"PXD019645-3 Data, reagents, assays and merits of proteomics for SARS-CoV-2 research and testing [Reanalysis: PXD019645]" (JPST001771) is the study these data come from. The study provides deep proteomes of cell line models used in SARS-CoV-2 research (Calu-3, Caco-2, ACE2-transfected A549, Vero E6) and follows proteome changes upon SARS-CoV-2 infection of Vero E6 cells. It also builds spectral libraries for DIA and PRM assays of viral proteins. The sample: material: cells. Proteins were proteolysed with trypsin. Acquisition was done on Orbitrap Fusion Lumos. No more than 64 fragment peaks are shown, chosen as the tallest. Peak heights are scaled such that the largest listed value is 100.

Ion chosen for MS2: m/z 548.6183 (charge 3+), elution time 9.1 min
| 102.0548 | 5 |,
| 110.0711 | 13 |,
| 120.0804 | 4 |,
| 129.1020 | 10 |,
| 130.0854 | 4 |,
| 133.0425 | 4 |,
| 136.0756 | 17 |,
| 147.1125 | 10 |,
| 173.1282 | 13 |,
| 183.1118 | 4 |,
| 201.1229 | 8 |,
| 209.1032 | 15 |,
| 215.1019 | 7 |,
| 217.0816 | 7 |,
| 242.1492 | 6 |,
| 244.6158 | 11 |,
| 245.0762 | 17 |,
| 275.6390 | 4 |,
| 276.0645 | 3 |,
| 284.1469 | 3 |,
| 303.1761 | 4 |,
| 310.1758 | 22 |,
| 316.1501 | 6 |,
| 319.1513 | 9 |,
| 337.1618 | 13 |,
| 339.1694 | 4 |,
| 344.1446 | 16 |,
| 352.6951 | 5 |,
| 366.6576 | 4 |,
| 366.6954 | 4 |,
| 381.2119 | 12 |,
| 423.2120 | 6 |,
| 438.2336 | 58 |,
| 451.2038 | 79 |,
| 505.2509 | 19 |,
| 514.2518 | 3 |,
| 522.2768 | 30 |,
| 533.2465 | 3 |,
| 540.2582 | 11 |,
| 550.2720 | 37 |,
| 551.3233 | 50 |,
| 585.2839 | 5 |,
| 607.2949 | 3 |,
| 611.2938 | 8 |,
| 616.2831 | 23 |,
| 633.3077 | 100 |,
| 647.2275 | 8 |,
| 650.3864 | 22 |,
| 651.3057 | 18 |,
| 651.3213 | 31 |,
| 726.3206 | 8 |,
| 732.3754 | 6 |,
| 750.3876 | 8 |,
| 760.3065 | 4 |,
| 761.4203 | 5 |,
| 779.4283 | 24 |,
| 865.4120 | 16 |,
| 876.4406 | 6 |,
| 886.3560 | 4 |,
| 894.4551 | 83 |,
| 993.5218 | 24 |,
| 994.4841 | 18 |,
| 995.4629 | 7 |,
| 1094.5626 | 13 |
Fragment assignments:
ion	m/z
b6-18	633.3077
y8	894.4551
b4	451.2038
y4	438.2336
y5	551.3233
b5	550.2720
b6	651.3213
a5	522.2768
y7	779.4283
y9	993.5218
y2	310.1758
y6	650.3864
internal DE	245.0762
Imm-Y	136.0756
internal VDE	344.1446
b8	865.4120
b2	209.1032
y10	1094.5626
internal VT-28	173.1282
Imm-H	110.0711
b3	337.1618
y3	381.2119
y1	147.1125
y1-18	129.1020
b3-18	319.1513
b7	750.3876
internal VT	201.1229
internal VD	215.1019
internal DE-28	217.0816
internal TVD	316.1501
a4	423.2120
b7-18	732.3754
y8-18	876.4406
internal IGA	242.1492
Imm-E	102.0548
y7-18	761.4203
y1-17	130.0854
b7-18(2+)	366.6954
internal VT-18	183.1118
b5(2+)	275.6390
b5-17	533.2465
ID: HAQNVTVDEVIGAYK
How sure: very strong
Modified residues: none | Molecular formula: C72H114N20O24 | Calculated mass: 1642.8315 Da | Precursor error: +1.0 ppm | Share of listed intensity explained: 82% | Backbone bonds with an ion: 13 of 14 | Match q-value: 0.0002 | Residues whose order the peaks leave open: H1-A2